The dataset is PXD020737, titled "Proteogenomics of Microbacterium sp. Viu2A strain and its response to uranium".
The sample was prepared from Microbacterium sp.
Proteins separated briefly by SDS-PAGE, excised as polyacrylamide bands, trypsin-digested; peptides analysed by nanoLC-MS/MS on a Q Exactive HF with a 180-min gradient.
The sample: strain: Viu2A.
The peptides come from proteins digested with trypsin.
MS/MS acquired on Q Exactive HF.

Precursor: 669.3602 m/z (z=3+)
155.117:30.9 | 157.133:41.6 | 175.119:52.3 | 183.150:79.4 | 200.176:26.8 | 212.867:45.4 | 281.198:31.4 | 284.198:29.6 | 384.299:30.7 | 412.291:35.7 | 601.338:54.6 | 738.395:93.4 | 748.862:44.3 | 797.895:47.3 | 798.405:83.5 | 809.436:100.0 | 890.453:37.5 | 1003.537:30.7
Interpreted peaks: 175.119 = y1; 601.338 = y5; 738.395 = y6; 809.436 = y7; 797.895 = y15 2+; 412.291 = b4; 281.198 = b3-H2O; 200.176 = a2; 384.299 = a4; 1003.537 = prec 2+; 284.198 = VAI internal
Match: KVAIVGYGSQGHAHAQNLR
Match confidence: 0.90
PTMs: none
Elemental formula: C87H140N30O25
Calculated mass: 2005.0606 Da
Matched intensity: 60%
Bonds covered: 5 of 18
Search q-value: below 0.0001
Stretches of unproven order: K1-I4, V5-H12, A15-L18